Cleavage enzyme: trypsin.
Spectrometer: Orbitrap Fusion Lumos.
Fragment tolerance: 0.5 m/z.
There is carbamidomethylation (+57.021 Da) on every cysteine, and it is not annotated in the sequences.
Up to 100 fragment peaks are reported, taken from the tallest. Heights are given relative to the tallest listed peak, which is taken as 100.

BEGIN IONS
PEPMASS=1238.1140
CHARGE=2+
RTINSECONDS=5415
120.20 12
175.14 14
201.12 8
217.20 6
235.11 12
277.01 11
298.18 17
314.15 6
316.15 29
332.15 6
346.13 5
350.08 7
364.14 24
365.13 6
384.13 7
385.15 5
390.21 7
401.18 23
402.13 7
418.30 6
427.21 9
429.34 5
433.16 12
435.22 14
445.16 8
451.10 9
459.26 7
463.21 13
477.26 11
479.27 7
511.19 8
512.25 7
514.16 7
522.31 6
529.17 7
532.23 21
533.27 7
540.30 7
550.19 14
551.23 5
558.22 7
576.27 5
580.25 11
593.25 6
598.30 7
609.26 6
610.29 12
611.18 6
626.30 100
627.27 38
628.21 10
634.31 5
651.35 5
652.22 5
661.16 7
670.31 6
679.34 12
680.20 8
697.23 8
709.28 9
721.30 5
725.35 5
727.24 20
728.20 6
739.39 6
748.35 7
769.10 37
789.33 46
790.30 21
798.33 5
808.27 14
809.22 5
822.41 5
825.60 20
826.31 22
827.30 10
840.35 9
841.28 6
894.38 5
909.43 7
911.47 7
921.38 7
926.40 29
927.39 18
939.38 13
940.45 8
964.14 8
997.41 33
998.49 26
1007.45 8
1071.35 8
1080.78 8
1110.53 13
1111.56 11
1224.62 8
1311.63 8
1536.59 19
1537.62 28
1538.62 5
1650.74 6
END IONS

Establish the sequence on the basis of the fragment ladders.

For precursor m/z 1238.1140 and charge 2+: neutral mass 2474.213 Da.

For the y series, read from the C-terminus and start from water plus a proton (19.018):
y1 175.14: +156.12 = R
y3 401.18: +226.04 = a gap, perhaps E + P, or L/I + L/I
y4 529.17: +127.99 = K/Q
y5 626.30: +97.13 = P
y6 789.33: +163.03 = Y
y7 926.40: +137.07 = H
y8 997.41: +71.01 = A
y9 1110.53: +113.12 = L/I
Subtracting the last y ion from MH+: 1364.69 = a stretch of undetermined residues

b series, N-terminal end first, starting from the mass of a proton (1.007):
b2 201.12: +200.11 = a gap, perhaps A + E, or L/I + S, or T + V
b3 316.15: +115.03 = D
b4 463.21: +147.06 = F
b5 550.19: +86.98 = S
b6 697.23: +147.04 = F
b7 826.31: +129.08 = E
b8 939.38: +113.07 = L/I

Joining the ladders at b 939.38 and y 1110.53: 426.32 = a stretch of undetermined residues

These steps get as far as [gap 200.11]DFSFEL[gap 426.32]LAHYP(K/Q)[gap 226.04]R, leaving the gaps open. Leu and Ile weigh the same, so both are written L.

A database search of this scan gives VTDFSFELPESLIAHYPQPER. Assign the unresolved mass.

- VT: calculated 200.116, observed 200.11
- PESL: calculated 426.211, observed 426.32
- PE: calculated 226.095, observed 226.04
The peptide's calculated mass is 2474.212 Da.

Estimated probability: 0.99
Assignments: 175.14: y1; 401.18: y3; 529.17: y4; 626.30: y5; 789.33: y6; 926.40: y7; 997.41: y8; 1110.53: y9; 769.10: y13 2+; 825.60: y14 2+; 1080.78: y18 2+; 201.12: b2; 316.15: b3; 463.21: b4; 550.19: b5; 697.23: b6; 826.31: b7; 939.38: b8; 384.13: y3-NH3; 511.19: y4-H2O; 609.26: y5-NH3; 909.43: y7-NH3; 298.18: b3-H2O; 445.16: b4-H2O; 532.23: b5-H2O; 679.34: b6-H2O; 808.27: b7-H2O; 921.38: b8-H2O; 435.22: a4; 522.31: a5; 798.33: a7; 911.47: a8; 1224.62: a11; 120.20: imm(F); 402.13: y3 iso1; 533.27: b5-H2O iso1; 551.23: b5 iso1; 627.27: y5 iso1; 790.30: y6 iso1; 809.22: b7-H2O iso1; 827.30: b7 iso1; 927.39: y7 iso1; 940.45: b8 iso1; 998.49: y8 iso1; 1111.56: y9 iso1